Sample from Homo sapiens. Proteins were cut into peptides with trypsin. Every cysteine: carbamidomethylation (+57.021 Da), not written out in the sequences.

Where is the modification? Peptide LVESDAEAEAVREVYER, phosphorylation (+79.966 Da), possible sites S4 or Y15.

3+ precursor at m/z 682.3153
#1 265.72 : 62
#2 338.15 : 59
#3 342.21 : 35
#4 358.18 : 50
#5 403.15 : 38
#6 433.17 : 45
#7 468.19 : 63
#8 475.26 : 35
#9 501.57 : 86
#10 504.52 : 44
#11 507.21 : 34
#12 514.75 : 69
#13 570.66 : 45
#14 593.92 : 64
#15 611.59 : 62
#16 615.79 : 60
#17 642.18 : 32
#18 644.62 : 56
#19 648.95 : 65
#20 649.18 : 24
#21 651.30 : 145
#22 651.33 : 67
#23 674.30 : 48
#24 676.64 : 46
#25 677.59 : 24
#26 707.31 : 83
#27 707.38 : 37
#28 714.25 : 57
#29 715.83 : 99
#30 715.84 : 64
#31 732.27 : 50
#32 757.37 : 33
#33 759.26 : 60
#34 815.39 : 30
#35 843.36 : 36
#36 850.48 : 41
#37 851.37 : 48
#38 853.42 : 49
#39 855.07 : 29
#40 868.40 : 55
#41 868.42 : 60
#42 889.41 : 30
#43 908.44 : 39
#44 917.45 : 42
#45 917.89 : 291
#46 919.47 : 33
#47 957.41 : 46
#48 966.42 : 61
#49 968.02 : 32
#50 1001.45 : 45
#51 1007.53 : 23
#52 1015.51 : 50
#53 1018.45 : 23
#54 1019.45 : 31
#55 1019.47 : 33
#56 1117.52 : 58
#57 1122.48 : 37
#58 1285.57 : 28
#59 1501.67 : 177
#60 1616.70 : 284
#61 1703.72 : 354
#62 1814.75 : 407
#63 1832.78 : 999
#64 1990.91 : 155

With the modification on Y15 there is a fit to y(10)²⁺ at 651.30, y(12) at 1501.67 and y(13) at 1616.70; with it on S4 there is not. The position is Y15, as in LVESDAEAEAVREVY[Phospho]ER.

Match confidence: 99%
Interpreted peaks: 1832.78 -> y(15); 1814.75 -> y(15)-H2O; 1703.72 -> y(14); 1616.70 -> y(13); 1501.67 -> y(12); 651.30 -> y(10)²⁺; 715.83 -> y(11)²⁺; 707.31 -> y(11)-NH3²⁺; 966.42 -> y(16)²⁺; 615.79 -> y(9)²⁺; 644.62 -> y(16)³⁺; 957.41 -> y(16)-H2O²⁺; 676.64 -> precursor-NH3³⁺; 403.15 -> ESDA internal; 843.36 -> y(14)-H2O²⁺; 342.21 -> b(3); 815.39 -> b(8)